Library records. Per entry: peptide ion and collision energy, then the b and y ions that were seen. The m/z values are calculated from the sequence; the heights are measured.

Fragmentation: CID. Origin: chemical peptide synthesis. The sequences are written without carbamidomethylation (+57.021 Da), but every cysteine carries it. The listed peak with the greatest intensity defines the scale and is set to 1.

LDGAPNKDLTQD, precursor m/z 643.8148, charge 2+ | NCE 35
229.118; 0.02 (b2+)
262.103; 0.13 (y2+)
286.140; 0.12 (b3+)
348.687; 0.05 (b7++)
357.177; 0.30 (b4+)
360.182; 0.01 (y6++)
363.151; 0.19 (y3+)
406.201; 0.02 (b8++)
454.230; 0.05 (b5+)
462.743; 0.05 (b9++)
465.730; 0.23 (y8++)
476.235; 0.06 (y4+)
501.249; 0.10 (y9++)
513.267; 0.24 (b10++)
529.759; 0.19 (y10++)
568.273; 0.62 (b6+)
577.296; 0.63 (b11++)
587.273; 0.11 (y11++)
591.262; 0.26 (y5+)
696.367; 0.05 (b7+)
719.357; 0.02 (y6+)
811.394; 0.07 (b8+)
833.400; 0.02 (y7+)
924.479; 0.42 (b9+)
930.453; 1.00 (y8+)
1001.490; 0.03 (y9+)
1025.526; 0.48 (b10+)
1058.511; 0.04 (y10+)
1173.538; 0.01 (y11+)

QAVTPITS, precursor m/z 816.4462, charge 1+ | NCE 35
320.182; 0.01 (y3+)
400.219; 0.16 (b4+)
417.234; 1.00 (y4+)
497.272; 0.03 (b5+)
518.282; 0.35 (y5+)
610.356; 0.31 (b6+)
617.350; 0.05 (y6+)
711.404; 0.43 (b7+)

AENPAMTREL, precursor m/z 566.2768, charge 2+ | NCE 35
201.087; 0.13 (b2+)
261.145; 0.05 (y2+)
315.130; 0.16 (b3+)
360.689; 0.01 (y6++)
409.215; 0.09 (y7++)
412.183; 0.04 (b4+)
417.246; 0.14 (y3+)
436.208; 0.06 (b8++)
466.237; 0.74 (y8++)
483.220; 0.20 (b5+)
500.729; 1.00 (b9++)
518.293; 0.32 (y4+)
530.758; 0.21 (y9++)
614.260; 0.15 (b6+)
649.334; 0.16 (y5+)
715.308; 0.06 (b7+)
720.371; 0.07 (y6+)
817.424; 0.74 (y7+)
871.409; 0.19 (b8+)
931.467; 0.24 (y8+)
1000.452; 0.09 (b9+)

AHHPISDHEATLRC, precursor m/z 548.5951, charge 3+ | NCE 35
179.048; 0.09 (y1+)
209.103; 0.18 (b2+)
275.144; 0.02 (y4++)
310.663; 0.01 (y5++)
335.150; 0.05 (y2+)
346.162; 0.11 (b3+)
443.215; 0.04 (b4+)
443.714; 0.16 (y7++)
448.234; 0.16 (y3+)
501.227; 0.05 (y8++)
512.733; 0.59 (b9++)
598.776; 0.02 (b11++)
601.285; 0.03 (y10++)
620.318; 0.19 (y5+)
643.331; 0.06 (b6+)
649.812; 0.77 (y11++)
655.318; 0.03 (b12++)
718.341; 1.00 (y12++)
733.368; 0.10 (b13++)
749.361; 0.12 (y6+)
758.358; 0.10 (b7+)
886.420; 0.16 (y7+)
1088.479; 0.02 (y9+)
1201.563; 0.02 (y10+)